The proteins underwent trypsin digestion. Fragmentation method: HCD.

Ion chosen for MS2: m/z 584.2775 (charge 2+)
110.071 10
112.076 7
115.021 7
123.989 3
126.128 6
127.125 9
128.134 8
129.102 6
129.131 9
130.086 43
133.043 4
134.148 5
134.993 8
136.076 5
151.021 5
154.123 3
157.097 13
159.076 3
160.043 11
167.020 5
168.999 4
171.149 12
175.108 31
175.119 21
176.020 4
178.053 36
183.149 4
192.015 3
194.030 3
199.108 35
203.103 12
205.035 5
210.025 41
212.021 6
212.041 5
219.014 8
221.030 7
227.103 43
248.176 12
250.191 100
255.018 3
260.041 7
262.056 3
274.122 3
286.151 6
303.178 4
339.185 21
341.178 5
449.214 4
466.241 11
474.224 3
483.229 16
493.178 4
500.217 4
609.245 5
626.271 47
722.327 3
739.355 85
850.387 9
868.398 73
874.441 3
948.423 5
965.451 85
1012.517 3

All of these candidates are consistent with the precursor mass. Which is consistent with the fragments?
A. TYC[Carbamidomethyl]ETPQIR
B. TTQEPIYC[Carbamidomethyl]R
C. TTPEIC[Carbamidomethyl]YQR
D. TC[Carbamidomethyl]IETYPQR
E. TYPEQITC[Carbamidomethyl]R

C
Series b and y, matched ions: 1 for A, 4 for B, 9 for C, 2 for D and 1 for E.

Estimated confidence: 0.99
Fragment annotation:
739.355 y5
965.451 y7
868.398 y6
626.271 y4
227.103 internal-PE
199.108 internal-TP
175.108 a2
175.119 y1
483.229 y7 2+
203.103 b2
466.241 y3
850.387 y6-H2O
286.151 y2-NH3
609.245 y4-NH3
948.423 y7-NH3
136.076 immonium Y
303.178 y2
500.217 internal-PEIC[Carbamidomethyl]
449.214 y3-NH3
133.043 immonium C(cam)
722.327 y5-NH3
274.122 internal-IC[Carbamidomethyl]
474.224 y7-H2O 2+